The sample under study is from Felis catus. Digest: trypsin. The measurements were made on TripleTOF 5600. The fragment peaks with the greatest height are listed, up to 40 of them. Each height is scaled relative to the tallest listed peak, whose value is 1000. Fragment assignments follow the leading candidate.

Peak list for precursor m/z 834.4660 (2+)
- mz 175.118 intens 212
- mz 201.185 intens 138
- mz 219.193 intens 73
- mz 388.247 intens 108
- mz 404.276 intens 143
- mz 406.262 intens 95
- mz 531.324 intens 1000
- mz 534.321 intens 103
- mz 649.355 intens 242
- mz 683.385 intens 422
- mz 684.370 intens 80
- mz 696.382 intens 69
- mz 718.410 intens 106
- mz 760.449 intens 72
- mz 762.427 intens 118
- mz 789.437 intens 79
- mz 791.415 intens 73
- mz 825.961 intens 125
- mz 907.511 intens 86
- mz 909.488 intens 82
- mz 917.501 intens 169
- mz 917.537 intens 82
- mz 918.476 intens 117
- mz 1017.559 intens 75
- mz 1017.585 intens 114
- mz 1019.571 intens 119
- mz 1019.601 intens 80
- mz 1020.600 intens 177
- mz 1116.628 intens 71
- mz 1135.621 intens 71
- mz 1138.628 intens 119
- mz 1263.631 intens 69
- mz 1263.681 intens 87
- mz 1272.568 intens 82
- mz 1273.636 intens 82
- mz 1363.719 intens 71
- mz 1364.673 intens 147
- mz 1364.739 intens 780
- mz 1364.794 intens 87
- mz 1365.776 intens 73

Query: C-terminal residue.
R, arginine.

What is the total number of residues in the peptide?
A total of 12 residues.

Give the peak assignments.
  175.118 y1+
  531.324 y5+
  1019.601 y9+
  406.262 b1+
  534.321 b2+
  649.355 b3+
  762.427 b4+
  909.488 b5+
  1363.719 b10-NH3+
  825.961 parent-NH3++

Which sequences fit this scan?
* [iTRAQ8plex]-TQDLFLDGVSLR [near certain]

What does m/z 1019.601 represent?
m/z 1019.601 is identified as y9+, representing the last 9 residues (LFLDGVSLR), charge 1+.